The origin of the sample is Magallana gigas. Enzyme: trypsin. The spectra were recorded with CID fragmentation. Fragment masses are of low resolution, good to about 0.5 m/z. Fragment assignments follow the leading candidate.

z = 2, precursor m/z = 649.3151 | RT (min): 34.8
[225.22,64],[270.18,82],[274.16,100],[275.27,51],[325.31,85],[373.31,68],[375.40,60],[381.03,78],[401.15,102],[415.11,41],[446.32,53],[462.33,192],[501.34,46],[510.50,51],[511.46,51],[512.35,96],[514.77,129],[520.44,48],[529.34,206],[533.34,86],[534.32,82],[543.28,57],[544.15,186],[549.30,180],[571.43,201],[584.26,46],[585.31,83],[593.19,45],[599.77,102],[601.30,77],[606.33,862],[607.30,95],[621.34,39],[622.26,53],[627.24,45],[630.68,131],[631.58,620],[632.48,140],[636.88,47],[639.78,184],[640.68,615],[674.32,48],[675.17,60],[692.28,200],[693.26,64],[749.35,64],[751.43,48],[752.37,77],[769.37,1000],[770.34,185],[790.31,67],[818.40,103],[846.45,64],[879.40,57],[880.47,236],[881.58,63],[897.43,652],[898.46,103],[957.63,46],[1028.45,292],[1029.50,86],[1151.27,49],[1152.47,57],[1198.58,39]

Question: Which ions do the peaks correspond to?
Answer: {"y4": 462.33, "y5": 549.30, "y6": 606.33, "y7": 769.37, "y8": 897.43, "y9": 1028.45, "y9++": 514.77, "y10++": 571.43, "y11": 1198.58, "y11++": 599.77, "b3": 270.18, "b4": 401.15, "b5": 529.34, "b6": 692.28, "b7": 749.35, "y7-H2O": 751.43, "y7-NH3": 752.37, "y8-H2O": 879.40, "y8-NH3": 880.47, "b5-NH3": 512.35, "b6-H2O": 674.32, "b8-H2O": 818.40, "a4": 373.31, "a5": 501.34, "p-H2O++": 640.68, "y6 isotope": 607.30, "b6 isotope": 693.26, "y7 isotope": 770.34, "y8-NH3 isotope": 881.58, "y8 isotope": 898.46, "y9 isotope": 1029.50}

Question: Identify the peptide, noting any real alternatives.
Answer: VGLMQYGSSNNK, probability 0.99